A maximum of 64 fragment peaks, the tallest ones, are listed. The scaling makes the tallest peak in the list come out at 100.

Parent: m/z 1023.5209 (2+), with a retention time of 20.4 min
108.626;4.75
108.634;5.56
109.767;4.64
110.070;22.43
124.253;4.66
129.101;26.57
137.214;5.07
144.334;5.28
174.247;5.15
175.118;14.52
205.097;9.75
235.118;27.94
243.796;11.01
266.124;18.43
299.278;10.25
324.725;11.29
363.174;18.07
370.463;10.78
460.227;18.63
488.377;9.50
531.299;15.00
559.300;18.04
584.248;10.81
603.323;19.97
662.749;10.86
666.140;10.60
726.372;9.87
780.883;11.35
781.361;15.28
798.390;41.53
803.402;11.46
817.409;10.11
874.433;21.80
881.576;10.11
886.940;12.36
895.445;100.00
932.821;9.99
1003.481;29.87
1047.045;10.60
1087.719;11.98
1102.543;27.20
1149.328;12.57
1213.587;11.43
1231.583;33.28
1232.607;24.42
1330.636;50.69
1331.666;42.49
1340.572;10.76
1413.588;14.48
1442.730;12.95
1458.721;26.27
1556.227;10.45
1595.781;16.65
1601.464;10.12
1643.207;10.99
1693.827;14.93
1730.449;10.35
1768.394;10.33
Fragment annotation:
175.118: y1
603.323: y5
803.402: y7
874.433: y8
1003.481: y9
1102.543: y10
1231.583: y11
1330.636: y12
1458.721: y13
1595.781: y14
798.390: y14²⁺
895.445: y16²⁺
1213.587: y11-H2O
886.940: y16-NH3²⁺
235.118: internal PH
266.124: internal HQ
363.174: internal PHQ
460.227: internal QPPH
559.300: internal PPHQV
110.070: immonium H
Top hit: KQPPHQVEVEAAEQNVSR
Assignment confidence: 99%
Modifications: none
Chemical formula: C86H140N28O30
Calculated monoisotopic mass: 2045.0290 Da
Error: -0.9 ppm
Explained intensity: 55%
Cleavages seen: 11 of 17
Precursor neutral mass: 2045.027 Da
Order taken from the database: K1-Q2, A12-E13, Q14-S17

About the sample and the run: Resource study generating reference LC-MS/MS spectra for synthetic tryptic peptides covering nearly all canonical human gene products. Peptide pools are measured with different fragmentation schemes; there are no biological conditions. The sample: run type: standard. Method used for fragmentation: HCD. Source: synthetic peptides.